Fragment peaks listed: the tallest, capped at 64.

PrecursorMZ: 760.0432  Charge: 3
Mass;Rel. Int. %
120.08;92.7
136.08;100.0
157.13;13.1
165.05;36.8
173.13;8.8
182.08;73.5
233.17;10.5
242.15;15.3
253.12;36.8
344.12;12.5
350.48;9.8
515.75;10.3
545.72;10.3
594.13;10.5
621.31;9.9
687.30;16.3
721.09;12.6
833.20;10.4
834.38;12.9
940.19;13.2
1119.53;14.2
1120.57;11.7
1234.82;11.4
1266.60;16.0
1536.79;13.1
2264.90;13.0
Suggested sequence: NTGREEFLTAFLQNYQLAY
Match probability: 0.90
Modifications: none
Formula: C104H152N26O32
Precursor mass error: +0.5 ppm
Cleavages seen: 6 of 18
Organism: Homo sapiens
Neutral mass: 2277.108 Da
Cleavage: one end was not made by the enzyme
Assignments: 120.08: F immonium; 136.08: Y immonium; 182.08: y1; 242.15: int. LQ; 253.12: y2; 515.75: b9-H2O^2; 687.30: b6; 834.38: b7; 1119.53: b10; 1266.60: b11

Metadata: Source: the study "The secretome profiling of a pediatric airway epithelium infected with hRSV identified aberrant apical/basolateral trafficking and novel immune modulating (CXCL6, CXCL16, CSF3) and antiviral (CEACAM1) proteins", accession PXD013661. Origin (species): Homo sapiens. Secretome of well-differentiated pediatric bronchial epithelial cultures was profiled after hRSV infection or mock infection. Apical and basolateral secretions were collected at 96 hours post-infection from cultures of three donors and compared by label-free proteomics. TCA/acetone precipitation, RapiGest, reduction/alkylation, trypsin digestion, C18 stage-tip desalting; nanoLC (C18, 90 min gradient) on Q Exactive, data-dependent HCD, label-free. Recorded for this sample: material: well-differentiated pediatric bronchial epithelial cell culture secretome; time: 96 hours post-infection. Digested with trypsin. Setup: Q Exactive, HCD.